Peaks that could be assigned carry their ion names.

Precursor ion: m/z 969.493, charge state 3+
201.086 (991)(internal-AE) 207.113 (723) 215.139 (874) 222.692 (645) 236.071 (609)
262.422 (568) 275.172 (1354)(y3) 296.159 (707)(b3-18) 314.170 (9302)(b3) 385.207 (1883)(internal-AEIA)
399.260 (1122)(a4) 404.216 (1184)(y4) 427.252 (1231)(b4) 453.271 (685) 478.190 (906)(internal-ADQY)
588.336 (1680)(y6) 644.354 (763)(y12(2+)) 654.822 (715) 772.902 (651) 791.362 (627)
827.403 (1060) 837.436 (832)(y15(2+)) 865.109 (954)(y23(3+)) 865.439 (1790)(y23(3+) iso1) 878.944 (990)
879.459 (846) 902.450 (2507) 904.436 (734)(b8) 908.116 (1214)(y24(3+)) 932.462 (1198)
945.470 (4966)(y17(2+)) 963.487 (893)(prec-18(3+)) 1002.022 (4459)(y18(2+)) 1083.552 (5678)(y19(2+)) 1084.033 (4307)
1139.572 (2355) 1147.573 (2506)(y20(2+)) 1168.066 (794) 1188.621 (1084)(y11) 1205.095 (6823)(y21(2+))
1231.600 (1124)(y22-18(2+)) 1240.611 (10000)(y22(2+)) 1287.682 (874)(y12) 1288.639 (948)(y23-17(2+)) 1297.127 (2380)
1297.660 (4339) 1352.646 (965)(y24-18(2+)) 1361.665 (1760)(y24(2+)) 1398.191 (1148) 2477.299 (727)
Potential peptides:
* IAEIADQYISEEKEVLSREDAIEGAK, probability 99%
Elemental formula: C125H204N32O47
Theoretical neutral mass: 2905.4557 Da
Intensity explained: 71%
Protein match: RNA helicase (BATR1942_21115, A0ABM5M4F1)
Protein's organism: Bacillus atrophaeus
Measured neutral mass: 2905.457 Da

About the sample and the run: Source species: Bacillus atrophaeus ATCC 9372. The sample: strain: ATCC 9372; material: spores; extract: SDS-PAGE single band, trypsin digest. The proteins were cleaved with trypsin. What were the spectra measured on? Q Exactive HF.